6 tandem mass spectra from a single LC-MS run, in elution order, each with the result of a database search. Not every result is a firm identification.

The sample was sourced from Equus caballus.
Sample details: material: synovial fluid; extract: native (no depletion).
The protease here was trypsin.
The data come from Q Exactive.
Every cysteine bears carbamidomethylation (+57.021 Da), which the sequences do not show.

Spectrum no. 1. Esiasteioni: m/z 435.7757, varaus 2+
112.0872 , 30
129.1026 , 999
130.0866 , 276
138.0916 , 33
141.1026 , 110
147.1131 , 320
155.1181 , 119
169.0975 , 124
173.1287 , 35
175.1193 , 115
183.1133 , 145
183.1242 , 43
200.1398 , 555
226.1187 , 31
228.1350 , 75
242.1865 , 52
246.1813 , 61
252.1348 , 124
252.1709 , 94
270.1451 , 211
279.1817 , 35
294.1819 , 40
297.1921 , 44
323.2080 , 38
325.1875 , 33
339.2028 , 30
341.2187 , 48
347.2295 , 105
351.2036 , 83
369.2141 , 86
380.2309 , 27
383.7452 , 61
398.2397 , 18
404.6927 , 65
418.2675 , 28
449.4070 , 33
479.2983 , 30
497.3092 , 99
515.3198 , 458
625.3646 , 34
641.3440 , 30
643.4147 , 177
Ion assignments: 129.10 (y_1-H2O+) | 200.14 (a_2+) | 515.32 (y_5+) | 147.11 (y_1+) | 130.09 (y_1-NH3+) | 270.15 (int. PAT) | 643.41 (y_6+) | 252.13 (int. PAT-H2O) | 169.10 (int. PA) | 141.10 (int. PA-CO) | 347.23 (y_3+) | 497.31 (y_5-H2O+) | 369.21 (int. PATV) | 228.14 (b_2+) | 246.18 (y_2+) | 242.19 (int. LK) | 297.19 (int. KPA) | 625.36 (b_6+) | 339.20 (b_3-NH3+) | 418.27 (y_4+) | 398.24 (int. KPAT)
Sequence: NLKPATVK
Confidence in the match: almost certain

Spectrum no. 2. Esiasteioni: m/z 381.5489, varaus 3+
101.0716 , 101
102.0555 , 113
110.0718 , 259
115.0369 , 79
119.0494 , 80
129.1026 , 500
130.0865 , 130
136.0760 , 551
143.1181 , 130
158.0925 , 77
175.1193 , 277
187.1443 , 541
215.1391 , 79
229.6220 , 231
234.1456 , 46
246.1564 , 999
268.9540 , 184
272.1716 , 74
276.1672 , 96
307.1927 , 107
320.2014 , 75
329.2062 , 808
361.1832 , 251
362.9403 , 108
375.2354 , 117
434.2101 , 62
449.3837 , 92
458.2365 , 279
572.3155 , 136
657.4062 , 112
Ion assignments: 246.16 (y_2+) | 458.24 (y_4+) | 175.12 (y_1+) | 361.18 (y_3+) | 229.62 (y_4++) | 572.32 (b_5+) | 102.06 (imm. E) | 158.09 (y_1-NH3+)
Sequence: TRKEGIPDAR
Confidence in the match: almost certain

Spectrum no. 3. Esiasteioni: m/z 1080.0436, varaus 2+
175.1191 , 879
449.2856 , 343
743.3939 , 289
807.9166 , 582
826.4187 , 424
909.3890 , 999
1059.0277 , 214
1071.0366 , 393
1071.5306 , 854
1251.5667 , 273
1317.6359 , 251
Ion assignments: none made
Sequence: unknown

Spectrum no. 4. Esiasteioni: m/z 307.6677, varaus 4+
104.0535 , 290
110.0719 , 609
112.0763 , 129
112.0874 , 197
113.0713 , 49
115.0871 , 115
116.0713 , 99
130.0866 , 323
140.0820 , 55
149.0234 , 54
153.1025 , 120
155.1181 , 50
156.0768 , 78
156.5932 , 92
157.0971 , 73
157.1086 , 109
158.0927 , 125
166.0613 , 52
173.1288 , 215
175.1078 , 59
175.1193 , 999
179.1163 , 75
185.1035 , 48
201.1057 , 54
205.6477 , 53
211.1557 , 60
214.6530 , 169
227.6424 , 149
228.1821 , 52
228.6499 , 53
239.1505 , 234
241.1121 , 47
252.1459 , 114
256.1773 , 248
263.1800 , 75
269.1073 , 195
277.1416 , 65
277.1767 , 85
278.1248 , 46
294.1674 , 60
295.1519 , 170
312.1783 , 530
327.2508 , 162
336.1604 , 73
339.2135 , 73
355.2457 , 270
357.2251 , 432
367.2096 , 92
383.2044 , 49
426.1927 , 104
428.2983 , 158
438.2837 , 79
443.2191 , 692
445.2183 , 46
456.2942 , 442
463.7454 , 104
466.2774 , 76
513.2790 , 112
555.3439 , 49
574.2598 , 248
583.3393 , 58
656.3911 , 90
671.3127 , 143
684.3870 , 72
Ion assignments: 175.12 (y_1+) | 443.22 (y_3+) | 110.07 (imm. H) | 312.18 (y_2+) | 456.29 (int. TVRV) | 357.23 (int. TVR) | 104.05 (imm. M) | 355.25 (int. VRV) | 256.18 (int. VR) | 574.26 (y_4+) | 112.09 (imm. R-NH3) | 269.11 (int. MH) | 295.15 (y_2-NH3+) | 671.31 (y_5+) | 158.09 (y_1-NH3+) | 513.28 (y_8++) | 157.11 (y_1-H2O+) | 426.19 (y_3-NH3+) | 463.75 (y_7++) | 156.59 (y_2++) | 339.21 (int. TVR-H2O) | 336.16 (y_5++) | 294.17 (y_2-H2O+) | 175.11 (a_2+) | 228.18 (int. VR-CO) | 241.11 (int. MH-CO)
Sequence: TTVRVPMMHR
Confidence in the match: almost certain

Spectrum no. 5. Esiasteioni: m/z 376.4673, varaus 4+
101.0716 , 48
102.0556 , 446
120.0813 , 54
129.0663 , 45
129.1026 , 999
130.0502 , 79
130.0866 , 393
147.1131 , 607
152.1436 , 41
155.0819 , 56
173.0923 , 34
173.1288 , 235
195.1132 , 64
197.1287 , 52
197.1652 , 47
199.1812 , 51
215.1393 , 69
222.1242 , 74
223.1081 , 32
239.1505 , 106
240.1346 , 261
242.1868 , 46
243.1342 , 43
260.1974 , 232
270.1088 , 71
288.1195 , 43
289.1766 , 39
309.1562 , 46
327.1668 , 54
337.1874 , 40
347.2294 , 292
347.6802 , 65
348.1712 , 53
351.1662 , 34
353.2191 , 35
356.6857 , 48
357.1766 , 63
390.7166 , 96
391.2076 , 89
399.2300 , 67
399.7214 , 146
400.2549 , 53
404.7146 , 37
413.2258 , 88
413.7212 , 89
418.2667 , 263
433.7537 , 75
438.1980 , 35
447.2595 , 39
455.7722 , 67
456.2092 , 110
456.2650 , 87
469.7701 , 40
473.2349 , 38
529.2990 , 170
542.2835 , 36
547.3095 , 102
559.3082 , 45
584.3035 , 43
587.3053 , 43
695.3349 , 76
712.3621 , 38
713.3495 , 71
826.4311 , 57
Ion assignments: 129.10 (y_1-H2O+) | 147.11 (y_1+) | 102.06 (imm. E) | 130.09 (y_1-NH3+) | 347.23 (y_3+) | 418.27 (y_4+) | 240.13 (b_2-NH3+) | 260.20 (y_2+) | 529.30 (y_5-H2O+) | 456.21 (b_4-NH3+) | 239.15 (b_2-H2O+) | 547.31 (y_5+) | 413.72 (b_7-NH3++) | 413.23 (b_7-H2O++) | 270.11 (int. EAS-H2O) | 713.35 (b_6-NH3+) | 215.14 (int. EL-CO) | 357.18 (b_6-NH3++) | 826.43 (b_7-NH3+) | 327.17 (b_3-NH3+) | 400.25 (y_4-H2O+) | 101.07 (a_1+) | 356.69 (b_6-H2O++) | 242.19 (y_2-H2O+) | 243.13 (int. EL) | 584.30 (b_5-NH3+) | 288.12 (int. EAS) | 469.77 (b_8-H2O++) | 712.36 (b_6-H2O+) | 473.23 (b_4+)
Sequence: QKSEKELLEASLK
Confidence in the match: almost certain

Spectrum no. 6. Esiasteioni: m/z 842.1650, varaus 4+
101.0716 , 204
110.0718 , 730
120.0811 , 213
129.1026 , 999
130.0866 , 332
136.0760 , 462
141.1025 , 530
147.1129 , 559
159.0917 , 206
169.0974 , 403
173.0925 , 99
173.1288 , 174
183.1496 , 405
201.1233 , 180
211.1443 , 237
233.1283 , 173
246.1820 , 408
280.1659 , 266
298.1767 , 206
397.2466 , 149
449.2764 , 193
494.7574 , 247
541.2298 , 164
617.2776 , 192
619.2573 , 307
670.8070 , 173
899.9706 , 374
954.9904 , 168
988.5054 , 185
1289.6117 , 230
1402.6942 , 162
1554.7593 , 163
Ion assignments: 129.10 (y_1-H2O+) | 110.07 (imm. H) | 147.11 (y_1+) | 141.10 (a_2+) | 136.08 (imm. Y) | 246.18 (y_2+) | 183.15 (int. PL-CO) | 169.10 (b_2+) | 899.97 (y_15++) | 130.09 (y_1-NH3+) | 619.26 (b_11-H2O++) | 280.17 (int. PLS-H2O) | 494.76 (y_8++) | 211.14 (int. PL) | 1289.61 (y_10+) | 298.18 (int. PLS) | 159.09 (imm. W) | 101.07 (imm. Q) | 988.51 (y_8+) | 201.12 (int. SL) | 173.13 (int. SL-CO) | 954.99 (y_16-H2O++) | 541.23 (b_9++) | 1402.69 (y_11+) | 397.25 (int. PLSV)
Sequence: APYSCHVEHSSLAQPLSVLWDERQEAEVK
Confidence in the match: highly likely